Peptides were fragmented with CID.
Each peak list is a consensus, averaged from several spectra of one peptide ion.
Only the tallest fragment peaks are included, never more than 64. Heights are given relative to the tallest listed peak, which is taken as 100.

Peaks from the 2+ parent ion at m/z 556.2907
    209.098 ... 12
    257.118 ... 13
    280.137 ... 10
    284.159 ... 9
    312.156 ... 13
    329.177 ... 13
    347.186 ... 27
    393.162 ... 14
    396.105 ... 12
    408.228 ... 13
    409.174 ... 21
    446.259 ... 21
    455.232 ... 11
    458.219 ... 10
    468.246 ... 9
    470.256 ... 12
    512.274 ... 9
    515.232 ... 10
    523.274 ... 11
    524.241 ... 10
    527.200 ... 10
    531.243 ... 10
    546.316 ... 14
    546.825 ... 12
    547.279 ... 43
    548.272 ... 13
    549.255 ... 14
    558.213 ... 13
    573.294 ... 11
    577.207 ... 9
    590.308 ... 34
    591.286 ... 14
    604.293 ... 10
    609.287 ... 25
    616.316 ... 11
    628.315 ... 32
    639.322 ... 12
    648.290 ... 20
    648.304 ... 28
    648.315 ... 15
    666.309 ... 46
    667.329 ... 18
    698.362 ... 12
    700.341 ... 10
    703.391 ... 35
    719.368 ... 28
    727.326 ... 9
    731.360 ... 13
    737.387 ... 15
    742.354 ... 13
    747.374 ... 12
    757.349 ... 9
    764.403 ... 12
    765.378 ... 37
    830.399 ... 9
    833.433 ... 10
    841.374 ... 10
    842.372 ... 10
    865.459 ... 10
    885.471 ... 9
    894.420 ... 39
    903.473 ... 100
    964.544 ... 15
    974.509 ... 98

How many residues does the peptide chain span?
11 residues long.

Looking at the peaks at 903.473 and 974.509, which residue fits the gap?
Gap of 71.036 observed, consistent with residue mass 71.037 for alanine (A).

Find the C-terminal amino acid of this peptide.
Lysine, symbol K.

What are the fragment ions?
| m/z | ion |
|---|---|
| 209.098 | b2 |
| 280.137 | b3 |
| 329.177 | y3-H2O |
| 347.186 | y3 |
| 409.174 | b4 |
| 446.259 | y4 |
| 547.279 | precursor-H2O²⁺ |
| 573.294 | y6-NH3 |
| 590.308 | y6 |
| 591.286 | b6-H2O |
| 609.287 | b6 |
| 648.315 | b7-H2O |
| 666.309 | b7 |
| 703.391 | y7 |
| 737.387 | a8 |
| 747.374 | b8-H2O |
| 765.378 | b8 |
| 885.471 | y9-H2O |
| 894.420 | b9 |
| 903.473 | y9 |
| 974.509 | y10 |

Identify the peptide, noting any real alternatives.
HAAEISGVEAK (99%)

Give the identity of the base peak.
The ion y9 accounts for m/z 903.473: the last 9 residues (AEISGVEAK), charge 1+.

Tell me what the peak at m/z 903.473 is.
m/z 903.473 is assigned as y9, that is, the last 9 residues (AEISGVEAK), charge 1+.

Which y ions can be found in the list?
y3, y4, y6, y7, y9 and y10.